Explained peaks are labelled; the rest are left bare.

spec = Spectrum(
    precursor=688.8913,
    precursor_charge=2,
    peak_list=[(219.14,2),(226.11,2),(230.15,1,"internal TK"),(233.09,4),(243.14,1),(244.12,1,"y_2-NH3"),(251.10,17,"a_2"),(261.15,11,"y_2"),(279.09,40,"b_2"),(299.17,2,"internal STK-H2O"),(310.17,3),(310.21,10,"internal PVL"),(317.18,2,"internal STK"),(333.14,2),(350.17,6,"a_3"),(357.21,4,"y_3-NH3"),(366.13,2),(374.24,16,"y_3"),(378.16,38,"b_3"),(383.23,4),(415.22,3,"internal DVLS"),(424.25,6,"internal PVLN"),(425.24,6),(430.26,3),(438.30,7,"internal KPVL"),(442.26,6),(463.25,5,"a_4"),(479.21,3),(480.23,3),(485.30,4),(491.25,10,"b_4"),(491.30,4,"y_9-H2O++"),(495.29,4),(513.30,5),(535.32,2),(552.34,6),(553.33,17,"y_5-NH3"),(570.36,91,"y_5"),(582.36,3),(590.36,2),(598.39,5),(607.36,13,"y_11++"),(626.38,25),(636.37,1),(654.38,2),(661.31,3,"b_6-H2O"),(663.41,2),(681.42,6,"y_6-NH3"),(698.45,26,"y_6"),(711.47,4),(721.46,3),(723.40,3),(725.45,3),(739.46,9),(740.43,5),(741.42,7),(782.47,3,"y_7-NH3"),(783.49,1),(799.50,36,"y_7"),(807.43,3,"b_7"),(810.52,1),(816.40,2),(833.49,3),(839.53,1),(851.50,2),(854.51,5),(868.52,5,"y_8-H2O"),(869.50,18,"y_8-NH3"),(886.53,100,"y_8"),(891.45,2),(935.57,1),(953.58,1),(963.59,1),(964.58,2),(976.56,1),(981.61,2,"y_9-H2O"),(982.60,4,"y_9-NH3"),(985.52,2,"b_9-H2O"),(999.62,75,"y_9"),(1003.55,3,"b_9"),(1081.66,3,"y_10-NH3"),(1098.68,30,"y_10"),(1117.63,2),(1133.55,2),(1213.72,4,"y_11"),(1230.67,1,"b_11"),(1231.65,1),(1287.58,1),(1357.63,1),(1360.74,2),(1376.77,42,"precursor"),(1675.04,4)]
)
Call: YDVLSTKPVLNK
Estimated probability: 0.99
Chemical formula: C63H105N15O19 | Share of listed intensity explained: 79% | Backbone bonds with an ion: 10 of 11 | Protein: Acid ceramidase (Asah1, Q9WV54) | Specificity: one end was not made by the enzyme | Residues whose order the peaks leave open: P8-V9

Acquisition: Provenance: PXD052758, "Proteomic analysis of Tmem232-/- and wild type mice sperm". The biological material was derived from Mus musculus. Sample conditions: material: sperm from caudal epididymis; time: 8 weeks old; multiplexed genotypes: Tmem232 knockout and wild type. Cleavage enzyme: trypsin. MS used: timsTOF Pro. Note that fragments of known charge are reported as if singly charged.